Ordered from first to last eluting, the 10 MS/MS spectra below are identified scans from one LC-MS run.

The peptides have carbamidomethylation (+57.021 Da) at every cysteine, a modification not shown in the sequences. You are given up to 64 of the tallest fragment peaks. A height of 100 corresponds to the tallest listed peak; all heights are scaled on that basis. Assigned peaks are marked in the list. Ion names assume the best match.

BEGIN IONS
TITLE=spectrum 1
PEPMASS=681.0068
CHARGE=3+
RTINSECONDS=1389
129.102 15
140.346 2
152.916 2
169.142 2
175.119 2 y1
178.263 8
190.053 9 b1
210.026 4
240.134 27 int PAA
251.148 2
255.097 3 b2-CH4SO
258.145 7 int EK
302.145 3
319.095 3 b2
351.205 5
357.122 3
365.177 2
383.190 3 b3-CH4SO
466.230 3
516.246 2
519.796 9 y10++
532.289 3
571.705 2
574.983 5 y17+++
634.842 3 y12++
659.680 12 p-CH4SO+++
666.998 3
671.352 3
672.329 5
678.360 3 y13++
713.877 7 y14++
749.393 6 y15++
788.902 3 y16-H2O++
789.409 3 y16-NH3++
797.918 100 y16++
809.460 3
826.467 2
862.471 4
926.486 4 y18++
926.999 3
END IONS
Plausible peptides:
* [Acetyl]-M[Oxidation]EKPAASTEPQGSRPALGR (prob. 0.99)
Elemental formula: C84H141N27O30S; Matched intensity: 72%; Bonds covered: 9 of 18; Protein's organism: Mus musculus; Residues the ladder does not order: T8-E9, P10-G18

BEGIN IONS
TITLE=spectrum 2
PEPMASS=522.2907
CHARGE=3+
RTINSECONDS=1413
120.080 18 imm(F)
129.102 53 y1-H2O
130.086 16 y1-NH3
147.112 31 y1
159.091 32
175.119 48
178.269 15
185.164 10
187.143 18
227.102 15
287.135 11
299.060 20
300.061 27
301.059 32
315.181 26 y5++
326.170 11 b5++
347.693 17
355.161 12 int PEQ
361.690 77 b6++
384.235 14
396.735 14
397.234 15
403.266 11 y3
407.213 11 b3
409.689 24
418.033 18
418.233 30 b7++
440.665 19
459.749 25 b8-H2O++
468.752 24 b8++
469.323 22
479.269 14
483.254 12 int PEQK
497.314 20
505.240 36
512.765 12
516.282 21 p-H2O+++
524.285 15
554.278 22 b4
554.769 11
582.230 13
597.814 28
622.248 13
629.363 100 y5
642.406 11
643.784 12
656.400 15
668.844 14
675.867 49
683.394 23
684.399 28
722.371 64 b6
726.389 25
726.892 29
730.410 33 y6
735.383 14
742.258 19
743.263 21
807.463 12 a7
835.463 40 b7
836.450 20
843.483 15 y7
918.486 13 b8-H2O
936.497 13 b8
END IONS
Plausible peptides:
* [Acetyl]-AHRFPALTPEQKK (prob. 0.99)
Elemental formula: C71H113N21O19; Matched intensity: 46%; Bonds covered: 8 of 12; Protein's organism: Mus musculus; Residues the ladder does not order: A1-R3, P9-E10, Q11-K12

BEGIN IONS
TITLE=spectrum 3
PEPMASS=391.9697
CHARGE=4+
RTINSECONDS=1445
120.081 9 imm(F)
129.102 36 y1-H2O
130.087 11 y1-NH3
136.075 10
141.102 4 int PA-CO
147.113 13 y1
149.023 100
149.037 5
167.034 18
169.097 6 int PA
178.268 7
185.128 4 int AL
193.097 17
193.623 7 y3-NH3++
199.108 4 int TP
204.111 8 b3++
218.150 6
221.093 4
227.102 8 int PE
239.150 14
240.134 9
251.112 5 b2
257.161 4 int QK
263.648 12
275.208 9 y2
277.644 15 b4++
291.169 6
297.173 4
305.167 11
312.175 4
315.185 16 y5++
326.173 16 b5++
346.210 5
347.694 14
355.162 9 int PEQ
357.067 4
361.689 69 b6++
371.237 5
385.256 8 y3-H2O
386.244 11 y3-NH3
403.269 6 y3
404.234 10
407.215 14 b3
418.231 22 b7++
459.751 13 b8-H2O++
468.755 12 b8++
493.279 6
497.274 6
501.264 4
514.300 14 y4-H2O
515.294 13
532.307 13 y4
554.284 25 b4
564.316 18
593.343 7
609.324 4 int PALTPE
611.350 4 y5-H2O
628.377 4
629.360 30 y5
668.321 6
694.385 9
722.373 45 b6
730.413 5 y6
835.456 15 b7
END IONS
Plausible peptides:
* [Acetyl]-AHRFPALTPEQKK (prob. 0.99)
Elemental formula: C71H113N21O19; Matched intensity: 59%; Bonds covered: 11 of 12; Protein's organism: Mus musculus; Residues the ladder does not order: A1-H2

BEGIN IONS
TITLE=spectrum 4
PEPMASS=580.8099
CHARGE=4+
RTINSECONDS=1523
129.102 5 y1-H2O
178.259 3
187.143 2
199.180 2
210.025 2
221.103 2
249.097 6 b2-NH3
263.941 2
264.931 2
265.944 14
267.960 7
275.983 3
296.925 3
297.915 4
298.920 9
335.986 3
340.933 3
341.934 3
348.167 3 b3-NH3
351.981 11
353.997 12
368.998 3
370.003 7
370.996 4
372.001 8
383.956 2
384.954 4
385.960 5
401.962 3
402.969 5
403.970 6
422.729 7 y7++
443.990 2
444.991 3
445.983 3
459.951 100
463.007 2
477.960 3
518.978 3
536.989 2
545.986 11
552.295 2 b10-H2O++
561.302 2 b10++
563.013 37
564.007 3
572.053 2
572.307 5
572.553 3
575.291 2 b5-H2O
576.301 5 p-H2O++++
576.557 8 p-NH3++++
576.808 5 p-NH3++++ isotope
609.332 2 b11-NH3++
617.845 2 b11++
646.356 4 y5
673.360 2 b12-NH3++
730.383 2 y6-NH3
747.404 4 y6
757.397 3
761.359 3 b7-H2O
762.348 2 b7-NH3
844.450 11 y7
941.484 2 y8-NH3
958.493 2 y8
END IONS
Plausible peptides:
* QHVIDGEKTIIQNPTDQQKK (prob. 0.90)
Elemental formula: C99H166N30O34; Matched intensity: 21%; Bonds covered: 6 of 19; Protein's organism: Mus musculus; Residues the ladder does not order: Q1-I10, D16-K20

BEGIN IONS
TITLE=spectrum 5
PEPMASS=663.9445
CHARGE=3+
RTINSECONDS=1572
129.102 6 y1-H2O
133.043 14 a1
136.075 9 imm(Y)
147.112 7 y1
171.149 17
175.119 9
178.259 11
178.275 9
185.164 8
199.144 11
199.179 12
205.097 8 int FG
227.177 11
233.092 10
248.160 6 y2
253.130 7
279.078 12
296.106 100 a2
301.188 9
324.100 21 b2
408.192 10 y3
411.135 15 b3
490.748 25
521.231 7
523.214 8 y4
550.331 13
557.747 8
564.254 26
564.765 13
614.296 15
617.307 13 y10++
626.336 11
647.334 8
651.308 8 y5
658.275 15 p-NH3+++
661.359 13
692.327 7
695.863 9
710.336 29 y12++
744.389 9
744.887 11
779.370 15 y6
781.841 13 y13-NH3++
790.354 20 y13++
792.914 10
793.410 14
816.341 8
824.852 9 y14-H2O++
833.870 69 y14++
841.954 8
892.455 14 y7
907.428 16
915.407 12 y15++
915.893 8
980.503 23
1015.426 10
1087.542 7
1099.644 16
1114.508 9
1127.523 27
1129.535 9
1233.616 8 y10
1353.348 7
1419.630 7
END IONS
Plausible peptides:
* CYSCGEFGHIQKDCTK (prob. 0.99)
Elemental formula: C82H124N24O28S3; Matched intensity: 47%; Bonds covered: 12 of 15; Protein's organism: Mus musculus; Residues the ladder does not order: G5-E6, F7-H9

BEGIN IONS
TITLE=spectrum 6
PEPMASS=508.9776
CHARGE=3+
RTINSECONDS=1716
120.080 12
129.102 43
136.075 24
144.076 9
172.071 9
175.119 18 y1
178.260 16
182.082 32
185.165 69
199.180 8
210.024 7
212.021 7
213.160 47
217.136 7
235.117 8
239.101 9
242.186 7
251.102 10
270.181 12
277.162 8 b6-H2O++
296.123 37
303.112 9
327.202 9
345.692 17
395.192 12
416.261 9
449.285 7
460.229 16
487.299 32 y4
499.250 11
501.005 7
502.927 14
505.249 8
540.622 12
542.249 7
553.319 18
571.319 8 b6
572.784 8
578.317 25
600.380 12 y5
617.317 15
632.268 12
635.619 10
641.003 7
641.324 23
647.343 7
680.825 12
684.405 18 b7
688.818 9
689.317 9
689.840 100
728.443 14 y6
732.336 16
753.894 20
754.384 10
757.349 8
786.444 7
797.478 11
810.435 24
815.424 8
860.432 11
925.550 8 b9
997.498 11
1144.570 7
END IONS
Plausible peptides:
* KVNGTAIIQLPSKR (prob. 0.90)
Elemental formula: C67H121N21O19; Matched intensity: 12%; Bonds covered: 6 of 13; Protein's organism: Mus musculus; Residues the ladder does not order: K1-A6, P11-K13
Probable co-eluting peptide: NGMILKPHFHKDWQQR, 4+, precursor 509.52. Ions: b2 172.071, b3 303.112, y4 617.317, y7 997.498, y8 1144.570

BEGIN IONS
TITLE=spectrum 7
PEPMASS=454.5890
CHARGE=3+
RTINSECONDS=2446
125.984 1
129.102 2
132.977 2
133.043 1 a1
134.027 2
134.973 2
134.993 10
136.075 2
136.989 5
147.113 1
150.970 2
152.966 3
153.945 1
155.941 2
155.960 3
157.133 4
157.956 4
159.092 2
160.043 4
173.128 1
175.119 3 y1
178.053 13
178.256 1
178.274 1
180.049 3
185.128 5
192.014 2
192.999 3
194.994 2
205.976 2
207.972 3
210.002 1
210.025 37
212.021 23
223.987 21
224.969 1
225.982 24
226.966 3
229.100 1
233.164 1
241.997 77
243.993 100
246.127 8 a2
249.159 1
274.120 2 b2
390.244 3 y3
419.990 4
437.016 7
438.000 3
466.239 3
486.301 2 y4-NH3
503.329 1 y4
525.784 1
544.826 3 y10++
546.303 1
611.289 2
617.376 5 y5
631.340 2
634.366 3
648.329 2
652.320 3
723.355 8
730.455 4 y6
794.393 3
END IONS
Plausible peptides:
* CITGTVLNISKR (prob. 0.90)
Elemental formula: C57H104N18O18S; Matched intensity: 7%; Bonds covered: 6 of 11; Protein's organism: Mus musculus; Residues the ladder does not order: C1-I2, T3-V6, S10-K11
Probable co-eluting peptide: LAAWYQR, 2+, precursor 454.24. Ions: b2 185.128, y3 466.239, y4 652.320, y5 723.355, y6 794.393

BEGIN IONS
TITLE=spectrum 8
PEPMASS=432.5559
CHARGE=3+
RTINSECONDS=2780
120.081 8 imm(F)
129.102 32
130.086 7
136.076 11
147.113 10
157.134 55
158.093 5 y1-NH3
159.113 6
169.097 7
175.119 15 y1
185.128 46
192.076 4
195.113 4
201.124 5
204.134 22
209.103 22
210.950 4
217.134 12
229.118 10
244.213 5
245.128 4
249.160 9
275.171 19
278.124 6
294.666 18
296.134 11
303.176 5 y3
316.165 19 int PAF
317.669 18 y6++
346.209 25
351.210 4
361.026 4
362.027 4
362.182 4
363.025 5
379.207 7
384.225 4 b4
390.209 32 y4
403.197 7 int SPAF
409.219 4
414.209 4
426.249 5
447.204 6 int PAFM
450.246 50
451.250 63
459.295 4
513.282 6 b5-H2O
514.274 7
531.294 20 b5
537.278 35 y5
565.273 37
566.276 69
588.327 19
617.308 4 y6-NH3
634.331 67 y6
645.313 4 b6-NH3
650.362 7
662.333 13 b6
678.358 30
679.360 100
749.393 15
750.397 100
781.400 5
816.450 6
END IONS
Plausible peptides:
* KSPAFMPFSAGR (prob. 0.99)
Elemental formula: C59H90N16O15S; Matched intensity: 23%; Bonds covered: 7 of 11; Protein's organism: Mus musculus; Residues the ladder does not order: K1-A4, A10-G11
Probable co-eluting peptide: IAIDAGFR, 2+, precursor 431.74. Ions: b2 185.128, y3 379.207, y4 450.246, y5 565.273, y6 678.358, y7 749.393

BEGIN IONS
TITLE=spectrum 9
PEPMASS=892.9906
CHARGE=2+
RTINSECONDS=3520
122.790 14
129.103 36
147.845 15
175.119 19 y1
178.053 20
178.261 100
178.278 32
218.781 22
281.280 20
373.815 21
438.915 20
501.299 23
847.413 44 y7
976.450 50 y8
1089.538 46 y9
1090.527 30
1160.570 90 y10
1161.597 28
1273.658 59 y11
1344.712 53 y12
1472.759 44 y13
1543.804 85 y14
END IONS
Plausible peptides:
* LKAQALAIETEAELER (prob. 0.99)
Elemental formula: C77H133N21O27; Matched intensity: 56%; Bonds covered: 9 of 15; Protein's organism: Mus musculus; Residues the ladder does not order: L1-K2, T10-E15

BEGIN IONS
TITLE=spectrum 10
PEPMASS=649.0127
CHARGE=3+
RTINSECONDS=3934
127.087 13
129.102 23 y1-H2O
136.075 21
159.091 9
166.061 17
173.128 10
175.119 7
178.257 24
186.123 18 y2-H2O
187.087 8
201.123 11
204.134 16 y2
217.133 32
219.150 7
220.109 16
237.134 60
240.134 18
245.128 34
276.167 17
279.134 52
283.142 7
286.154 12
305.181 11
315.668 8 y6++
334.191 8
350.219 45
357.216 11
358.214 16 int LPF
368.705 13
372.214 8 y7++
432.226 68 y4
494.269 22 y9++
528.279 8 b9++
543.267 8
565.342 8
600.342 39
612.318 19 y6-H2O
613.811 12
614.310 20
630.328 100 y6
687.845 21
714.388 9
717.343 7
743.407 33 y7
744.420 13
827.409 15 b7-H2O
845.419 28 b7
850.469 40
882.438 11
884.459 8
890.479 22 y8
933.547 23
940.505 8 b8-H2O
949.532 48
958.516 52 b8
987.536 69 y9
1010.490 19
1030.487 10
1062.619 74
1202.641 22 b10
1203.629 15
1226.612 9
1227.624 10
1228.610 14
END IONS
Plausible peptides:
* KLVEQCSLPFLPTPMGK (prob. 0.90)
Elemental formula: C88H145N21O24S2; Matched intensity: 39%; Bonds covered: 7 of 16; Protein's organism: Mus musculus; Residues the ladder does not order: K1-S7, P12-T13, P14-M15, G16-K17
Probable co-eluting peptide: VHLVGIDIFTGK, 2+, precursor 649.88. Ions: b2 237.134, y3 305.181, b3 350.219, y8 850.469, y9 949.532, y10 1062.619

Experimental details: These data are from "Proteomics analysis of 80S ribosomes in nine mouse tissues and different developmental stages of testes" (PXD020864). The sample comes from Mus musculus. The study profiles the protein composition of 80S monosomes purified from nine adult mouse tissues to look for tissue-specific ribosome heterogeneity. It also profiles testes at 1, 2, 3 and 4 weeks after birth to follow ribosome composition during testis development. 80S monosomes isolated; proteins extracted in urea buffer, trypsin digested, desalted on tC18 Sep-Pak; nanoLC (Easy-nLC 1200, PepMap C18 trap and 25 cm analytical column) coupled to Orbitrap Fusion Lumos. Conditions of this sample: material: liver; time: adult; extract: 80S ribosome (monosome) proteins. The enzyme used for digestion was trypsin. For these measurements the instrument was Orbitrap Fusion Lumos and fragmentation was done by HCD.